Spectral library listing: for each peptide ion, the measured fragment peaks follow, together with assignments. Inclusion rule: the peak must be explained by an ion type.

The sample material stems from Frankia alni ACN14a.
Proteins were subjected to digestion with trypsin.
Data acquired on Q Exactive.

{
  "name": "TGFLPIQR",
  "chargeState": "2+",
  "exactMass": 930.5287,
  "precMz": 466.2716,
  "peaks": {"70.066": [43, "Imm-P"], "74.061": [92, "a1+"], "84.045": [36, "Imm-Q-NH3"], "86.097": [389, "Imm-L/I"], "101.071": [27, "Imm-Q"], "120.081": [988, "Imm-F"], "131.082": [77, "a2+"], "159.077": [180, "b2+"], "175.119": [141, "y1+"], "177.102": [22, "int. GF-CO"], "183.150": [31, "int. LP-CO"], "205.097": [39, "int. GF"], "211.144": [14, "int. LP"], "233.165": [82, "int. FL-CO"], "257.161": [165, "y4++"], "261.159": [30, "int. FL"], "286.152": [45, "y2-NH3+"], "288.134": [22, "b3-H2O+"], "303.177": [35, "y2+"], "306.145": [387, "b3+"], "313.704": [32, "y5++"], "339.203": [26, "int. PIQ"], "416.261": [33, "y3+"], "496.289": [70, "y4-NH3+"], "513.315": [999, "y4+"], "626.399": [222, "y5+"], "773.469": [69, "y6+"], "830.487": [34, "y7+"]}
}
Probability correct: 99%

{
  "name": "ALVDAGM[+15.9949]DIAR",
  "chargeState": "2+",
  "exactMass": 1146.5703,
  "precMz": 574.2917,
  "peaks": {"86.097": [361, "Imm-L/I"], "112.087": [12, "Imm-R-NH3"], "157.133": [965, "a2+"], "158.093": [12, "y1-NH3+"], "159.077": [40, "int. DA-CO"], "175.119": [167, "y1+"], "185.128": [999, "b2+"], "185.165": [103, "int. LV-CO"], "187.071": [27, "int. DA"], "187.108": [72, "int. VD-CO"], "213.160": [45, "int. LV"], "215.103": [167, "int. VD"], "246.155": [86, "y2+"], "284.196": [56, "b3+"], "286.141": [39, "int. VDA"], "311.154": [13, "y5++"], "328.187": [32, "int. LVD"], "359.240": [115, "y3+"], "375.184": [38, "y7++"], "391.126": [12, "int. DAGM[+15.9949]"], "399.222": [34, "b4+"], "474.266": [88, "y4+"], "557.303": [26, "y5-CH4SO+"], "614.324": [185, "y6-CH4SO+"], "621.301": [49, "y5+"], "678.324": [263, "y6+"], "685.362": [233, "y7-CH4SO+"], "749.361": [325, "y7+"], "800.389": [454, "y8-CH4SO+"], "846.374": [33, "y8-H2O+"], "864.387": [551, "y8+"], "899.458": [249, "y9-CH4SO+"], "963.456": [253, "y9+"]}
}
Probability correct: 99%